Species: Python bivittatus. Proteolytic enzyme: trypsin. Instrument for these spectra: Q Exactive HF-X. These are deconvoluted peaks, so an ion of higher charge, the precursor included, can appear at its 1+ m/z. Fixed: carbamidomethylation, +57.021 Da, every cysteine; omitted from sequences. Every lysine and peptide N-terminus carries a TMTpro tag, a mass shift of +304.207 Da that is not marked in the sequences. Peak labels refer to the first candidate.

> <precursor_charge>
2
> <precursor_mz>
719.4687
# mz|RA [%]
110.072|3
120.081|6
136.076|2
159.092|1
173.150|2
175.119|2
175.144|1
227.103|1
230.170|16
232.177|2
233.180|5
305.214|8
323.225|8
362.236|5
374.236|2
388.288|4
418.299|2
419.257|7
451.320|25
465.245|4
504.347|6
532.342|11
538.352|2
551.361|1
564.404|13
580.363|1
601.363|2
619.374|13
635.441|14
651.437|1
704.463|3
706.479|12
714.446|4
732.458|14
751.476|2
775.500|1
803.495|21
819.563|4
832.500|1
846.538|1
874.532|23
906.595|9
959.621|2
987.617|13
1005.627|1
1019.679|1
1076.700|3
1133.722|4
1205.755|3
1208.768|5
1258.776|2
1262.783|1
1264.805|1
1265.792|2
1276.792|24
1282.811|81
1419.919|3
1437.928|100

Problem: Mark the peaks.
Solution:
- 451.32: y1
- 564.40: y2
- 635.44: y3
- 706.48: y4
- 819.56: y5
- 906.60: y6
- 1019.68: y7
- 1076.70: y8
- 362.24: b1
- 419.26: b2
- 532.34: b3
- 619.37: b4
- 732.46: b5
- 803.50: b6
- 874.53: b7
- 987.62: b8
- 601.36: b4-H2O
- 714.45: b5-H2O
- 504.35: a3
- 704.46: a5
- 775.50: a6
- 846.54: a7
- 959.62: a8
- 1437.93: precursor
- 305.21: intact tag

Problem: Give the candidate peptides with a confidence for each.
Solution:
1. GGISLAALK (99%)